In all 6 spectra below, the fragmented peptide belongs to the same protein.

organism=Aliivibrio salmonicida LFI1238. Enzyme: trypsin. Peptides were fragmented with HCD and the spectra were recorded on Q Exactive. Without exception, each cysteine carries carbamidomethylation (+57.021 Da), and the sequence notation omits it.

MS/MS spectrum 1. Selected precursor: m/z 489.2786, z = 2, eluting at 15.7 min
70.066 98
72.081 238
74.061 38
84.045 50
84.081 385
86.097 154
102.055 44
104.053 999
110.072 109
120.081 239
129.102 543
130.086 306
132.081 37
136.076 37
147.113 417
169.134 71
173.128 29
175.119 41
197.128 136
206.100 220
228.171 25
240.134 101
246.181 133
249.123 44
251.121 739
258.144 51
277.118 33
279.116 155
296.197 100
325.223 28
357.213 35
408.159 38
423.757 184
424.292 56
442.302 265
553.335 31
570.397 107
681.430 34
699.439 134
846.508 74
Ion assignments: 147.113: y1+, 246.181: y2+, 442.302: y4+, 570.397: y5+, 699.439: y6+, 846.508: y7+, 423.757: y7++, 279.116: b2+, 408.159: b3+, 129.102: y1-H2O+, 130.086: y1-NH3+, 228.171: y2-H2O+, 424.292: y4-H2O+, 681.430: y6-H2O+, 251.121: a2+, 169.134: PV-CO internal, 197.128: PV internal, 240.134: EK-H2O internal, 249.123: FE-CO internal, 258.144: EK internal, 277.118: FE internal, 296.197: PVV internal, 325.223: KPV internal, 70.066: immonium P, 72.081: immonium V, 84.045: immonium E-H2O, 84.081: immonium K-NH3, 102.055: immonium E, 104.053: immonium M, 120.081: immonium F
Possible sequences:
  MFEKPVVK, near certain

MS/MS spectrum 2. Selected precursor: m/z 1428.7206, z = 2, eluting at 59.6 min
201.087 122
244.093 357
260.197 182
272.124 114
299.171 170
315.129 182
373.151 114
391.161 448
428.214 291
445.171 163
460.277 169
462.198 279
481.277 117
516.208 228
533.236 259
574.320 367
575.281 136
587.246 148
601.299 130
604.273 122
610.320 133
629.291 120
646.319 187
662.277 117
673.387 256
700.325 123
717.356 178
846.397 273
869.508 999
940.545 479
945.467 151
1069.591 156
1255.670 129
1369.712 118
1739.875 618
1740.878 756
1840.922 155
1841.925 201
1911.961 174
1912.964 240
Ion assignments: 260.197: y2+, 460.277: y4+, 574.320: y5+, 673.387: y6+, 869.508: y8+, 940.545: y9+, 1069.591: y10+, 1255.670: y11+, 1369.712: y12+, 1739.875: y15+, 1840.922: y16+, 1911.961: y17+, 299.171: b3+, 428.214: b4+, 575.281: b5+, 646.319: b6+, 717.356: b7+, 846.397: b8+, 945.467: b9+, 629.291: b6-NH3+, 700.325: b7-NH3+, 201.087: AE internal, 244.093: NE internal, 272.124: AAE internal, 315.129: NAE internal, 373.151: NEF-H2O internal, 391.161: NEF internal, 462.198: NEFA internal, 481.277: PVVNA internal, 610.320: PVVNAE internal, 1740.878: y15+ 13C, 1841.925: y16+ 13C, 1912.964: y17+ 13C
Possible sequences:
  AINEFAAEVATPSWNWEAPVVNAELK, near certain

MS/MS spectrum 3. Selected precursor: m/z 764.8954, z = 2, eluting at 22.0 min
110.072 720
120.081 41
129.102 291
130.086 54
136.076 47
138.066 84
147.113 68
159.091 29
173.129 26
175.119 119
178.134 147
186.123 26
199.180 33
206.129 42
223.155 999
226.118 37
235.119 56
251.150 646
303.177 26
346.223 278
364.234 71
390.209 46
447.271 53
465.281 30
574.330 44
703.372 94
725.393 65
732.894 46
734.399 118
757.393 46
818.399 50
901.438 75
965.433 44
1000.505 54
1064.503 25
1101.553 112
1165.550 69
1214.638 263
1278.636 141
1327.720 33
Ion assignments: 175.119: y1+, 303.177: y3+, 390.209: y4+, 574.330: y6+, 703.372: y7+, 818.399: y8+, 965.433: y9+, 1064.503: y10+, 1165.550: y11+, 1278.636: y12+, 251.150: b2+, 364.234: b3+, 465.281: b4+, 901.438: y9-CH4SO+, 1000.505: y10-CH4SO+, 1101.553: y11-CH4SO+, 1214.638: y12-CH4SO+, 1327.720: y13-CH4SO+, 346.223: b3-H2O+, 447.271: b4-H2O+, 223.155: a2+, 732.894: p-CH4SO++, 110.072: immonium H
Possible sequences:
  HILTVM[Oxidation]DEAISGAR, near certain

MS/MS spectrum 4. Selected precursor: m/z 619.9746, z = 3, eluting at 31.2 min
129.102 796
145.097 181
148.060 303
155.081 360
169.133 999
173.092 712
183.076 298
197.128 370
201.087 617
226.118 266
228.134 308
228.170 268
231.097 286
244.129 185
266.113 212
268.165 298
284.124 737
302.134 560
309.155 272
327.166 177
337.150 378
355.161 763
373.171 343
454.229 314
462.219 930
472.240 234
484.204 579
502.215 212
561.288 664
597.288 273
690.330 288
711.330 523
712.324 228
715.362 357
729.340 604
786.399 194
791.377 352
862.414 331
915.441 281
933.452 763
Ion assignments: 148.060: y1+, 462.219: y4+, 561.288: y5+, 690.330: y6+, 791.377: y7+, 862.414: y8+, 933.452: y9+, 201.087: b2+, 302.134: b3+, 373.171: b4+, 502.215: b5+, 729.340: b7+, 915.441: y9-H2O+, 183.076: b2-H2O+, 284.124: b3-H2O+, 355.161: b4-H2O+, 484.204: b5-H2O+, 597.288: b6-H2O+, 711.330: b7-H2O+, 173.092: a2+, 169.133: PV-CO internal, 197.128: PV internal, 228.134: LN internal, 228.170: VK internal, 231.097: TE internal, 244.129: KD internal, 268.165: PVA internal, 454.229: ELNP internal, 472.240: EVKD internal
Possible sequences:
  EATAELNPVAATEVKDAE, near certain

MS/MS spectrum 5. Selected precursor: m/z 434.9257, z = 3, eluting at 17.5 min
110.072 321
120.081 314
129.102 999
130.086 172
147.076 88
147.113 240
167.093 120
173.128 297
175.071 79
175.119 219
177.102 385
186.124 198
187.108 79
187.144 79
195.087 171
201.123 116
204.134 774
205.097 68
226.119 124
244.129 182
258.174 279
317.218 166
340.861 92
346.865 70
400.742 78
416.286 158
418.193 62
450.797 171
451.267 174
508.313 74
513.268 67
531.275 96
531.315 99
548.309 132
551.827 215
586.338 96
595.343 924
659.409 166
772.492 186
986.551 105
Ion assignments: 147.113: y1+, 204.134: y2+, 317.218: y3+, 416.286: y4+, 531.315: y5+, 659.409: y6+, 772.492: y7+, 450.797: y8++, 508.313: y9++, 551.827: y10++, 595.343: y11++, 201.123: b2+, 531.275: b5+, 986.551: b9+, 129.102: y1-H2O+, 130.086: y1-NH3+, 186.124: y2-H2O+, 187.108: y2-NH3+, 586.338: y11-H2O++, 513.268: b5-H2O+, 173.128: a2+, 147.076: SS-CO internal, 175.071: SS internal, 244.129: DK internal, 418.193: SSDK internal
Possible sequences:
  ISSDKIKDVIGK, near certain

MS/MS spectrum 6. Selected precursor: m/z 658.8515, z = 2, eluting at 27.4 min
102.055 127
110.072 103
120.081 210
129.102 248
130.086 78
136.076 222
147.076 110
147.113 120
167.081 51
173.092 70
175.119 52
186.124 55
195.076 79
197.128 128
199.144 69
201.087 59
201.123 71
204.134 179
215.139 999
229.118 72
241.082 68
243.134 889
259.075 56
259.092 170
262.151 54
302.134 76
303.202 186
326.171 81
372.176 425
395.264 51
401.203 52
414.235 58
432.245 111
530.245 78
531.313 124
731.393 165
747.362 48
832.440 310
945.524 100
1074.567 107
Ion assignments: 147.113: y1+, 204.134: y2+, 303.202: y3+, 432.245: y4+, 531.313: y5+, 731.393: y7+, 832.440: y8+, 945.524: y9+, 1074.567: y10+, 243.134: b2+, 372.176: b3+, 129.102: y1-H2O+, 130.086: y1-NH3+, 186.124: y2-H2O+, 414.235: y4-H2O+, 215.139: a2+, 173.092: TA internal, 201.087: AE internal, 201.123: EV-CO internal, 229.118: EV internal, 241.082: EE-H2O internal, 259.092: EE internal, 302.134: TAE internal, 401.203: TAEV internal, 102.055: immonium E
Possible sequences:
  IEEITAEVEVGK, near certain

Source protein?
Polyribonucleotide nucleotidyltransferase (pnp, B6ENE6).

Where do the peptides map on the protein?
MFEKPVVK (1-8), AINEFAAEVATPSWNWEAPVVNAELK (219-244), HILTVMDEAISGAR (533-546), ISSDKIKDVIGK (561-572), IEEITAEVEVGK (613-624), EATAELNPVAATEVKDAE (692-709).

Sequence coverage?
They cover 13% of the protein, 90 of its 709 residues.